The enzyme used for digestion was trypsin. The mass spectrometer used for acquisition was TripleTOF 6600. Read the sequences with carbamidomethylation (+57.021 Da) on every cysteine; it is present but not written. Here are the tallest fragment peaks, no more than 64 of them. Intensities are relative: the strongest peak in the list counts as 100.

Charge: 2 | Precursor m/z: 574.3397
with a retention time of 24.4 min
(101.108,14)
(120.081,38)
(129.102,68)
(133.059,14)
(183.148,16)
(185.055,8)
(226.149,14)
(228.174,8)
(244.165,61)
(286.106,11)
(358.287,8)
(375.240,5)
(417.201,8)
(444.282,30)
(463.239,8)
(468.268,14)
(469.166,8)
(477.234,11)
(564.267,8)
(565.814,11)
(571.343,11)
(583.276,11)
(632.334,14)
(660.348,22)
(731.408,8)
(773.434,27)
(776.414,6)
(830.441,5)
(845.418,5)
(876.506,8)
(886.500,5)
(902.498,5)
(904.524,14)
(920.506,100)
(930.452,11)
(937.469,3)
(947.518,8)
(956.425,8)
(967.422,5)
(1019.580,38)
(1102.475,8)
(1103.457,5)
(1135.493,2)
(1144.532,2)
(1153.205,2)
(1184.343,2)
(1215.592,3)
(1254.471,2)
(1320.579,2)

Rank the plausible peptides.
KVFITDSLPK
Est. probability: 99%

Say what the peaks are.
244.165 [y2 +PK], 444.282 [y4 +SL], 660.348 [y6 +TD], 773.434 [y7 +I], 920.506 [y8 +F], 1019.580 [y9 +V], 228.174 [b2 +KV], 375.240 [b3 +F], 904.524 [b8], 129.102 [y1-H2O], 902.498 [y8-H2O], 886.500 [b8-H2O], 101.108 [a1], 417.201 [ITDS internal], 477.234 [FITD internal], 120.081 [F immonium]